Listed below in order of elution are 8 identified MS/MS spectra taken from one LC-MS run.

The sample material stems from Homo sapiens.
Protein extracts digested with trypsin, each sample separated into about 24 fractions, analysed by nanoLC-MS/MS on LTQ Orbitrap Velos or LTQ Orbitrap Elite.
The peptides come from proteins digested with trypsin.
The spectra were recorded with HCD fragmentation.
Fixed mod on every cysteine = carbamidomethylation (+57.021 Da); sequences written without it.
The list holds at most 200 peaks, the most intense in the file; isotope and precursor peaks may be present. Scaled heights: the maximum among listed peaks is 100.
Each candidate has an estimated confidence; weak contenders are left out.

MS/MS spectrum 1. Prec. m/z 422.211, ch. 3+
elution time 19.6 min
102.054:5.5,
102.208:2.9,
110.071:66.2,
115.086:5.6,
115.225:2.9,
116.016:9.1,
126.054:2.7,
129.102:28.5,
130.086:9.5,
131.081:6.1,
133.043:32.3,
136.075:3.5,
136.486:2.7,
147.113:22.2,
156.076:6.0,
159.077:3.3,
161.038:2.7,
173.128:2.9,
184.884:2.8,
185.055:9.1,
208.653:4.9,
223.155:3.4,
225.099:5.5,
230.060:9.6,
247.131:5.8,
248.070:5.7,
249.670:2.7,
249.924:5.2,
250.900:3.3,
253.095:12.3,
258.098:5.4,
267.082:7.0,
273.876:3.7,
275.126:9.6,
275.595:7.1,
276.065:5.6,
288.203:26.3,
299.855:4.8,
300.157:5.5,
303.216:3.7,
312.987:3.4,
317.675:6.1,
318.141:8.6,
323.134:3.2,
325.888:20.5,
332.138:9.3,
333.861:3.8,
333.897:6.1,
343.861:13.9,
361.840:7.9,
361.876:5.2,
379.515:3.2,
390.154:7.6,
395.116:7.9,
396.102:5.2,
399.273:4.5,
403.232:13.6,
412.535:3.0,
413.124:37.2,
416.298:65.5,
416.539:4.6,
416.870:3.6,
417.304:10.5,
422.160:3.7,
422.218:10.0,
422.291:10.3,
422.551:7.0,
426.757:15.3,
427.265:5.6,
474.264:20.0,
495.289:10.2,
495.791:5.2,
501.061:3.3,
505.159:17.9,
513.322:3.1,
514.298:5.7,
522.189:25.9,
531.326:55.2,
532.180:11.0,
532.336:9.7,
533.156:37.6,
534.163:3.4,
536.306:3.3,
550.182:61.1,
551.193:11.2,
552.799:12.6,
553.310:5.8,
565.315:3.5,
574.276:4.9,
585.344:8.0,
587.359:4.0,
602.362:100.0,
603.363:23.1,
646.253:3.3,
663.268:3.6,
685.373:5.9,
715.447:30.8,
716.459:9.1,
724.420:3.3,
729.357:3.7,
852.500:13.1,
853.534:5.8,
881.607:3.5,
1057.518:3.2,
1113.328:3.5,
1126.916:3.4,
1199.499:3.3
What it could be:
- CDHHIADLRK, probability 0.99
Explained intensity: 61%
Ions assigned: 110.071 -> imm(H), 129.102 -> y1-H2O, 130.086 -> y1-NH3, 133.043 -> a1, 147.113 -> y1, 208.653 -> y3++, 225.099 -> int. DH-CO, 247.131 -> int. HH-CO, 248.070 -> a2, 253.095 -> int. DH, 275.126 -> int. HH, 275.595 -> b4++, 276.065 -> b2, 300.157 -> int. IAD, 303.216 -> y2, 323.134 -> b5-H2O++, 332.138 -> b5++, 390.154 -> int. DHH, 395.116 -> b3-H2O, 399.273 -> y3-NH3, 413.124 -> b3, 416.298 -> y3, 416.539 -> parent-NH3+++, 416.870 -> parent-NH3+++ M+1, 417.304 -> y3 M+1, 426.757 -> y7++, 495.289 -> y8++, 495.791 -> y8++ M+1, 514.298 -> y4-NH3, 522.189 -> a4, 531.326 -> y4, 550.182 -> b4, 552.799 -> y9++, 602.362 -> y5, 603.363 -> y5 M+1, 663.268 -> b5, 715.447 -> y6, 852.500 -> y7

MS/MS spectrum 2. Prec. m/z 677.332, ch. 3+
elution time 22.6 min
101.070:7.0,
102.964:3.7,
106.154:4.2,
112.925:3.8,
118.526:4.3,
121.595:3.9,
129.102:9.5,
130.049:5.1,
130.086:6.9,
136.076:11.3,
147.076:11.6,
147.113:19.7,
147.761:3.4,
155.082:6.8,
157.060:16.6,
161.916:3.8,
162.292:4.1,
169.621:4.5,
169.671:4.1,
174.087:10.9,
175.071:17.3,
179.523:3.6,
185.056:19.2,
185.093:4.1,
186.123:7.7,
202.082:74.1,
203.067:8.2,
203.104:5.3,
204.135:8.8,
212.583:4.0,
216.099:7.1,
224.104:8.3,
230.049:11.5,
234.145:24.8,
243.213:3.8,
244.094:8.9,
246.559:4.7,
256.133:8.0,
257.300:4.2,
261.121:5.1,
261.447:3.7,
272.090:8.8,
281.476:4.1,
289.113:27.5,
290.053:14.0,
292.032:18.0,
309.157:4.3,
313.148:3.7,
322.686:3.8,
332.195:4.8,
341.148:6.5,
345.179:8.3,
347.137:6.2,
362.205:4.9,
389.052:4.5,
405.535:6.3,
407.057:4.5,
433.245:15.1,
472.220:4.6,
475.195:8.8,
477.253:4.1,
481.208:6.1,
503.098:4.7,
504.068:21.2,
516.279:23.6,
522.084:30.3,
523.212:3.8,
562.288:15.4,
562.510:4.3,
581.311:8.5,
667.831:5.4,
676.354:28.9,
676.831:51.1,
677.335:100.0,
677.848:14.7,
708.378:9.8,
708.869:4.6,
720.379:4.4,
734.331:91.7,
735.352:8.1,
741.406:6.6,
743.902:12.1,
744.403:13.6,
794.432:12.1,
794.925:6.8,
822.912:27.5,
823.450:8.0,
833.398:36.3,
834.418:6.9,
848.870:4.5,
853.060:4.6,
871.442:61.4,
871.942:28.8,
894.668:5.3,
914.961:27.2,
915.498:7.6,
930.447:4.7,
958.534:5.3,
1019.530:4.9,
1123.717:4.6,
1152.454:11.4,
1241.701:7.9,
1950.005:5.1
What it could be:
- SNSPGTASSGSSRLPQPSGAGK, probability 0.90
Explained intensity: 38%
Ions assigned: 101.070 -> imm(Q), 129.102 -> y1-H2O, 130.086 -> y1-NH3, 147.113 -> y1, 174.087 -> a2, 185.056 -> b2-NH3, 186.123 -> y2-H2O, 202.082 -> b2, 204.135 -> y2, 216.099 -> int. SGA, 261.121 -> a3, 272.090 -> b3-NH3, 289.113 -> b3, 313.148 -> int. QPS, 332.195 -> y4, 516.279 -> y6, 677.335 -> parent+++, 708.378 -> y15++, 822.912 -> y18++, 871.442 -> y19++, 871.942 -> y19++ M+1, 914.961 -> y20++

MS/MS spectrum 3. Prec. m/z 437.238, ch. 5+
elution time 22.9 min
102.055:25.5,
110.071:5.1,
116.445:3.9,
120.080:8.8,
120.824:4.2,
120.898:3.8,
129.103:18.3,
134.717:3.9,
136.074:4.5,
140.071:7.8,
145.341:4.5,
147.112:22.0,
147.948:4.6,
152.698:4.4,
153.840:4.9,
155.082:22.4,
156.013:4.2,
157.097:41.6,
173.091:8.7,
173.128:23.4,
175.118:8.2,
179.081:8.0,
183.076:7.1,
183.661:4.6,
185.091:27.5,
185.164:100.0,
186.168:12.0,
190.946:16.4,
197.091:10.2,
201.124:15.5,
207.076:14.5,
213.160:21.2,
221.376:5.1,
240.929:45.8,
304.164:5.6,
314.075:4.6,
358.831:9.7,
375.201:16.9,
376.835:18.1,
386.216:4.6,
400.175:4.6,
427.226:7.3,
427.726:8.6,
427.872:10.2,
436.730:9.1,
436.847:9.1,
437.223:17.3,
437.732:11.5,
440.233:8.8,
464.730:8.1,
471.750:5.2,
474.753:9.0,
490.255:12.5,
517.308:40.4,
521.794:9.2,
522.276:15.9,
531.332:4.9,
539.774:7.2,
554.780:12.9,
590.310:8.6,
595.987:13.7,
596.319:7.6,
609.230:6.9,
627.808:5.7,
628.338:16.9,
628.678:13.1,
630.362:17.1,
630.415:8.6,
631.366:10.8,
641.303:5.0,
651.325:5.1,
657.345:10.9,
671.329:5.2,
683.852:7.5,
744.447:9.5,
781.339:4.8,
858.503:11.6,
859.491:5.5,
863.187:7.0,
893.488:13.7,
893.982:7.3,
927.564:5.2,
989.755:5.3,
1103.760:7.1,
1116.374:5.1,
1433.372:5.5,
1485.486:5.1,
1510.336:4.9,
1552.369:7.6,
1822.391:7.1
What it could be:
- VISPSEDRKQPSNNLDRVK, probability 0.90
Explained intensity: 34%
Ions assigned: 102.055 -> imm(E), 129.103 -> y1-H2O, 147.112 -> y1, 185.164 -> a2, 186.168 -> a2 M+1, 213.160 -> b2, 517.308 -> y4, 521.794 -> y9++, 595.987 -> y15+++, 596.319 -> y15+++ M+1, 628.338 -> y16+++, 628.678 -> y16+++ M+1, 657.345 -> y17+++, 744.447 -> y6, 858.503 -> y7, 893.488 -> y15++, 893.982 -> y15++ M+1

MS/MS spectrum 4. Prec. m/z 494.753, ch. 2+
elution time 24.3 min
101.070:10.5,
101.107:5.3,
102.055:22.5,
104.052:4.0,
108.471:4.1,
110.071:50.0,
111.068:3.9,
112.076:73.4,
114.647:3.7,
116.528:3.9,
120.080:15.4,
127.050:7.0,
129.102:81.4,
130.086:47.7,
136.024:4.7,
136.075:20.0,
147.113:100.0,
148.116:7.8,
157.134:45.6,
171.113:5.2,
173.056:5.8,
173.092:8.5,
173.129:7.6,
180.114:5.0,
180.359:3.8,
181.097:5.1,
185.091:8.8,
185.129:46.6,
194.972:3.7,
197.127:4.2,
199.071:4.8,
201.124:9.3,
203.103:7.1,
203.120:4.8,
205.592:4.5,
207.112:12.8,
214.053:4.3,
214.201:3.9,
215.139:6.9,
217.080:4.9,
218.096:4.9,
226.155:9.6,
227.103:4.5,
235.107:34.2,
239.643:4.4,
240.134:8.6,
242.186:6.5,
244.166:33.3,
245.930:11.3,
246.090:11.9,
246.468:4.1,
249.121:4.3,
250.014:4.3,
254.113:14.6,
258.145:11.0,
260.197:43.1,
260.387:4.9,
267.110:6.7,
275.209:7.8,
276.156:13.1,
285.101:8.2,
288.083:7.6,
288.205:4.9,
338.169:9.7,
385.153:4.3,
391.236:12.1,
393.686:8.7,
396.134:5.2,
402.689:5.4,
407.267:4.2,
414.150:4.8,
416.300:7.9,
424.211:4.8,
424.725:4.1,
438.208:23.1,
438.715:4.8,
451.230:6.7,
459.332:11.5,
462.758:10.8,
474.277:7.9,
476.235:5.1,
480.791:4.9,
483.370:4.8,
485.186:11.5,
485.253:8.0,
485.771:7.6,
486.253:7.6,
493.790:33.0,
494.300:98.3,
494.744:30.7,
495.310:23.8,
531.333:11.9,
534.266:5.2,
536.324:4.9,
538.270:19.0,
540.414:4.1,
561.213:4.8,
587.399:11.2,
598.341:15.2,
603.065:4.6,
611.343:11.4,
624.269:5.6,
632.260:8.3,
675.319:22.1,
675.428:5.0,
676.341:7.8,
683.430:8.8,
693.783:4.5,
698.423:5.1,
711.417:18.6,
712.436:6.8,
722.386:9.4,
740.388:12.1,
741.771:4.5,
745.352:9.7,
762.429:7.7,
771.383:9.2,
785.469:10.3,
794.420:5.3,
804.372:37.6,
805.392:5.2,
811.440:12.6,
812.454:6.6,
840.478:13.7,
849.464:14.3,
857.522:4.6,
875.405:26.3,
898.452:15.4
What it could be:
- LAEHM[+15.9949]FPK, probability 0.99
Explained intensity: 37%
Ions assigned: 101.107 -> imm(K), 102.055 -> imm(E), 104.052 -> imm(M), 110.071 -> imm(H), 120.080 -> imm(F), 129.102 -> y1-H2O, 130.086 -> y1-NH3, 147.113 -> y1, 148.116 -> y1 M+1, 157.134 -> a2, 185.129 -> b2, 226.155 -> y2-H2O, 244.166 -> y2, 338.169 -> y5++, 391.236 -> y3, 393.686 -> y6-H2O++, 402.689 -> y6++, 438.208 -> y7++, 451.230 -> b4, 534.266 -> b5-CH4SO, 538.270 -> y4, 561.213 -> int. EHM[+15.9949]F, 804.372 -> y6, 875.405 -> y7

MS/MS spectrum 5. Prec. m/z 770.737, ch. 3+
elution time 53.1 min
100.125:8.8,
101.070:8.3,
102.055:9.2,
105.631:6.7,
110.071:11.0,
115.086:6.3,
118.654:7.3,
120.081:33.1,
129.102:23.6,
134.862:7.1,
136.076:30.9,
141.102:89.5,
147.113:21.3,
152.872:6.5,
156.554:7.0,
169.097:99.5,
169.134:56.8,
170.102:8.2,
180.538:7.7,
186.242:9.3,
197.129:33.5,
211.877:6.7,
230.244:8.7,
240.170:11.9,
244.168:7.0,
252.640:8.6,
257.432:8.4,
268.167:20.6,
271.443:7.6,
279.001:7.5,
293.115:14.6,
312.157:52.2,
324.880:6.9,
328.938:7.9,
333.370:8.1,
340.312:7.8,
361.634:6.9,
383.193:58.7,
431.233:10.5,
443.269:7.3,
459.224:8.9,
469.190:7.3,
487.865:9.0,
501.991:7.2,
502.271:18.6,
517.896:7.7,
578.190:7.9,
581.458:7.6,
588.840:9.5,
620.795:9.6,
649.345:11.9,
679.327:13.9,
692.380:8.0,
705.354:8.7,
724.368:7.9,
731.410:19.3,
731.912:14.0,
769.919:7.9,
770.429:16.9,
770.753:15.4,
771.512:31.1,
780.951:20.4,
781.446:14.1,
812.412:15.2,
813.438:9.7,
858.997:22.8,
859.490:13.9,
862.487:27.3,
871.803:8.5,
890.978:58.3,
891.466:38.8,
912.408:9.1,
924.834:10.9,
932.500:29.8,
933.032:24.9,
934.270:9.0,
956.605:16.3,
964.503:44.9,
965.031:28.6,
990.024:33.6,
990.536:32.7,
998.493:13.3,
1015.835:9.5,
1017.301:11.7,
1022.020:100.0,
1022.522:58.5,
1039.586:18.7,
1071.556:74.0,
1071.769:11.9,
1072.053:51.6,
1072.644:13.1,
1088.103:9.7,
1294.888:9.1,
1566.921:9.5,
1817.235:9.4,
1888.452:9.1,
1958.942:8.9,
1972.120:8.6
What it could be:
- APVDFGYVGIDSILEQM[+15.9949]RRK, probability 0.90
Explained intensity: 47%
Ions assigned: 101.070 -> imm(Q), 102.055 -> imm(E), 120.081 -> imm(F), 129.102 -> y1-H2O, 136.076 -> imm(Y), 141.102 -> a2, 147.113 -> y1, 169.097 -> b2, 170.102 -> b2 M+1, 240.170 -> a3, 268.167 -> b3, 312.157 -> int. PVD, 383.193 -> b4, 459.224 -> int. PVDF, 890.978 -> y15++, 964.503 -> y16++, 990.024 -> y17-CH4SO++, 1022.020 -> y17++, 1022.522 -> y17++ M+1, 1071.556 -> y18++, 1072.053 -> y18++ M+1

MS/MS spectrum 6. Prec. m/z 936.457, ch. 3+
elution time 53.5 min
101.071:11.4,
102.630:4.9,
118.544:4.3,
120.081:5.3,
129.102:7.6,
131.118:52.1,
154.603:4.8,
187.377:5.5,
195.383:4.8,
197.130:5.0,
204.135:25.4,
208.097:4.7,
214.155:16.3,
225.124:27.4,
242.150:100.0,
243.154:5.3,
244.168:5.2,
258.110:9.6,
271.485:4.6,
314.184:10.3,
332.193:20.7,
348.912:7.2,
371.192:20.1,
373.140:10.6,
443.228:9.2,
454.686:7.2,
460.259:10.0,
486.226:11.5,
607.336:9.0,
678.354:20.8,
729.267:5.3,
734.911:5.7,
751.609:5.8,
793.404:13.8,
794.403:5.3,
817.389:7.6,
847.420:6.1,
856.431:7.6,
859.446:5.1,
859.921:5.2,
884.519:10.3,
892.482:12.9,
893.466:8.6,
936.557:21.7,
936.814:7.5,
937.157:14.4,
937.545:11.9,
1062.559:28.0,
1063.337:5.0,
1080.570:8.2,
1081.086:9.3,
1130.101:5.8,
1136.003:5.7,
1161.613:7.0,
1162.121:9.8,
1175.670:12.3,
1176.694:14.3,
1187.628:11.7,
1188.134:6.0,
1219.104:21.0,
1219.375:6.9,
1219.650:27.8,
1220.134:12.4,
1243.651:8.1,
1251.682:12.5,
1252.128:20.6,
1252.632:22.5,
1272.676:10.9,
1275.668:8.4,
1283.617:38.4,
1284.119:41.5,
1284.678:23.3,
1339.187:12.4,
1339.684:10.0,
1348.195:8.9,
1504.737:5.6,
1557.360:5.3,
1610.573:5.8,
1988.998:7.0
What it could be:
- LQEDYDM[+15.9949]ESVLRHLGIVDAFQQGK, probability 0.90
Explained intensity: 43%
Ions assigned: 101.071 -> imm(Q), 120.081 -> imm(F), 129.102 -> y1-H2O, 204.135 -> y2, 214.155 -> a2, 225.124 -> b2-NH3, 242.150 -> b2, 243.154 -> b2 M+1, 258.110 -> int. QE, 314.184 -> y3-H2O, 332.193 -> y3, 371.192 -> b3, 443.228 -> y4-NH3, 460.259 -> y4, 486.226 -> b4, 678.354 -> y6, 734.911 -> y13++, 1062.559 -> y10, 1219.104 -> y21++, 1283.617 -> y22++, 1284.119 -> y22++ M+1

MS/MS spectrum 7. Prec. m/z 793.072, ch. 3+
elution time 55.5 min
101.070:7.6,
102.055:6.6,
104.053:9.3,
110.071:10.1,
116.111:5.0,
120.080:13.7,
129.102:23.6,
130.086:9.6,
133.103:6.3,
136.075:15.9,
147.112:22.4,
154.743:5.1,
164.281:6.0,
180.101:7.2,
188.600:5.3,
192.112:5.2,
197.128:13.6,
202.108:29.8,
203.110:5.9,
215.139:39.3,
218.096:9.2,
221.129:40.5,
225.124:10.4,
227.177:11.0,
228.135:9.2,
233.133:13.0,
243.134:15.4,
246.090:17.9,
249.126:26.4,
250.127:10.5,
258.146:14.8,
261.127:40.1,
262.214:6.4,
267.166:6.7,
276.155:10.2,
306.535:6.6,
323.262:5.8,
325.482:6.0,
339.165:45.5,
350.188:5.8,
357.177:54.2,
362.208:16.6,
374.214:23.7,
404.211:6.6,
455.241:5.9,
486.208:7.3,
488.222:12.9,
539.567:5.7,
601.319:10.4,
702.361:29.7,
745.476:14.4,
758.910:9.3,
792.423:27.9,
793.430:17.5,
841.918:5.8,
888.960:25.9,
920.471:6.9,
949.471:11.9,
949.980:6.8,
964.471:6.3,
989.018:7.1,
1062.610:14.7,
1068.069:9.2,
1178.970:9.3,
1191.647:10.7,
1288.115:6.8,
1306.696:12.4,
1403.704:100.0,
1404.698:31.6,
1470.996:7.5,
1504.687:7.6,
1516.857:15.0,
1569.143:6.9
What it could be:
- ELNMIIM[+15.9949]LPDETTDLRTVEK, probability 0.90
Explained intensity: 54%
Ions assigned: 102.055 -> a1, 104.053 -> imm(M), 129.102 -> y1-H2O, 130.086 -> y1-NH3, 147.112 -> y1, 215.139 -> a2, 218.096 -> int. NM-CO, 225.124 -> b2-H2O, 227.177 -> int. II, 228.135 -> int. LN, 233.133 -> int. IM[+15.9949]-CO, 243.134 -> b2, 246.090 -> int. NM, 258.146 -> y2-H2O, 261.127 -> int. IM[+15.9949], 276.155 -> y2, 339.165 -> b3-H2O, 357.177 -> b3, 374.214 -> int. IIM[+15.9949], 488.222 -> b4, 702.361 -> y12++, 758.910 -> y13++, 888.960 -> y15++, 1403.704 -> y12, 1404.698 -> y12 M+1

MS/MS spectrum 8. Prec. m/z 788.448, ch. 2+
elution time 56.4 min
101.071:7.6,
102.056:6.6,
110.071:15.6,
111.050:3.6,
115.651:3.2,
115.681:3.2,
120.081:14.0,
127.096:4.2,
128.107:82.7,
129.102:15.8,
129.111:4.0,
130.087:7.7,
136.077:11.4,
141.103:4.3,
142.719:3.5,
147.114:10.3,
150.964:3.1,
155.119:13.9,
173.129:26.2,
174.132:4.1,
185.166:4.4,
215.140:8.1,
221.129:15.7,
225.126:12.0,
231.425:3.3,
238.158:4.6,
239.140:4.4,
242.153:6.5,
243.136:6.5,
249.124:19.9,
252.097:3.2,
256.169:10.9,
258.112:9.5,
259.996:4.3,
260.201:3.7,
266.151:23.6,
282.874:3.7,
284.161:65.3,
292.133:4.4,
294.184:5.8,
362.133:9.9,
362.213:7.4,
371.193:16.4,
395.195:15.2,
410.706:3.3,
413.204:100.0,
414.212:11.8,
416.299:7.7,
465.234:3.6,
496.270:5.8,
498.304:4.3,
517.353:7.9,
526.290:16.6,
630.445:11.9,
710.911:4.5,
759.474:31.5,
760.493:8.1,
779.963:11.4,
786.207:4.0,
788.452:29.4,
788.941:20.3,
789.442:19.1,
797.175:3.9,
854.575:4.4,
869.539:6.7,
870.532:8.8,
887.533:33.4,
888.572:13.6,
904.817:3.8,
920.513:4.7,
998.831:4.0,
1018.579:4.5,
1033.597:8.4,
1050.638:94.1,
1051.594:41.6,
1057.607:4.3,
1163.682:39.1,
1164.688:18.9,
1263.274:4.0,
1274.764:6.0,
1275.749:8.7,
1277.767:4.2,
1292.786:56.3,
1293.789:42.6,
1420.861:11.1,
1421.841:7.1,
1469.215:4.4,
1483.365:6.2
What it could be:
- [+42.0106]-LQEIYQELTRLK, probability 0.90
Explained intensity: 46%
Ions assigned: 101.071 -> imm(Q), 102.056 -> imm(E), 128.107 -> a1, 129.102 -> y1-H2O, 129.111 -> a1 M+1, 130.087 -> y1-NH3, 136.077 -> imm(Y), 147.114 -> y1, 215.140 -> int. LT, 225.126 -> int. EI-H2O, 243.136 -> int. EI, 256.169 -> a2, 258.112 -> int. QE, 260.201 -> y2, 266.151 -> b2-H2O, 284.161 -> b2, 292.133 -> int. YQ, 371.193 -> int. QEI, 395.195 -> b3-H2O, 413.204 -> b3, 416.299 -> y3, 517.353 -> y4, 526.290 -> b4, 759.474 -> y6, 887.533 -> y7, 1163.682 -> y9, 1164.688 -> y9 M+1